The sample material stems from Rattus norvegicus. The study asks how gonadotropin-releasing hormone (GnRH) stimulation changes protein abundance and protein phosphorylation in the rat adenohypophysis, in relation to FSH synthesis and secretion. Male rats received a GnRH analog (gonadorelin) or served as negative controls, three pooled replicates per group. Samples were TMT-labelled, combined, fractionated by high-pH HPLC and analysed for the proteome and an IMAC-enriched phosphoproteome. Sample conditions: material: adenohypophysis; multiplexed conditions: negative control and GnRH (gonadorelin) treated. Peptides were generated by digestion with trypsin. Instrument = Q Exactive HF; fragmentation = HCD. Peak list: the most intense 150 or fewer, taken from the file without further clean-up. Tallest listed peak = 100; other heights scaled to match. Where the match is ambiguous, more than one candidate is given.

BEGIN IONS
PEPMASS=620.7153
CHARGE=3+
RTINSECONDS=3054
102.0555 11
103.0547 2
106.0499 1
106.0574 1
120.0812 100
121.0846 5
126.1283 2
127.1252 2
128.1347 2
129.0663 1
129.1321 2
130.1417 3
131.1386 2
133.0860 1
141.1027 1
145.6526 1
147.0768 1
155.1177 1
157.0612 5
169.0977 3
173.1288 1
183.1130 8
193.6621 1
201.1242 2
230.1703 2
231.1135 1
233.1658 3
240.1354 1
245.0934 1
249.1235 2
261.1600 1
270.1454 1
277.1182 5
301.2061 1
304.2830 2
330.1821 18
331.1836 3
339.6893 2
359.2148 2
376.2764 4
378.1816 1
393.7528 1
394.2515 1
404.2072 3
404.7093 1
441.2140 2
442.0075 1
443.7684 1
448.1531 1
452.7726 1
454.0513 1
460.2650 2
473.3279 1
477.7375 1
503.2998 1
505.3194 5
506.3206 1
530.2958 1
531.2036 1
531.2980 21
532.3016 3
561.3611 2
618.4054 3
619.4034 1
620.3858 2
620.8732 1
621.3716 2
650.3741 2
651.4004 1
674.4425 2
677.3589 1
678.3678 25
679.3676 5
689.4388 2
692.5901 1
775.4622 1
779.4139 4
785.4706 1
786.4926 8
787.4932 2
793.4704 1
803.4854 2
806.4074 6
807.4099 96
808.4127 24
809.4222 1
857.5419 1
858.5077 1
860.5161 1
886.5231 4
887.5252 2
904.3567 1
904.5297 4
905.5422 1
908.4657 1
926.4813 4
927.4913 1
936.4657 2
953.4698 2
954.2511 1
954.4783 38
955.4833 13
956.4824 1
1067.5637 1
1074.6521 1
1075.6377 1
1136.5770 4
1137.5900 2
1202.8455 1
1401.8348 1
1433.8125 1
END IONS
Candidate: (+229.16)-ALFLETVAPAIEK(+229.16) [99%]
Modified residues: a TMT 6/10/11-plex tag on the N-terminus and a TMT 6/10/11-plex tag on K13; Theoretical neutral mass: 1859.1174 Da; Precursor error: +3.6 ppm; Intensity explained: 33%; Backbone bonds with an ion: 10 of 12
Marked peaks:
102.0555 imm(E)
120.0812 imm(F)
121.0846 imm(F)+i
126.1283 reporter
127.1252 reporter
128.1347 reporter
129.1321 reporter
130.1417 reporter
131.1386 reporter
230.1703 whole tag
240.1354 int. APA
301.2061 b1
376.2764 y1
393.7528 y5^2
394.2515 y5^2+i
505.3194 y2
506.3206 y2+i
561.3611 b3
618.4054 y3
619.4034 y3+i
674.4425 b4
689.4388 y4
785.4706 b5-H2O
786.4926 y5
787.4932 y5+i
803.4854 b5
886.5231 b6-H2O
887.5252 b6-H2O+i
904.5297 b6
1074.6521 b8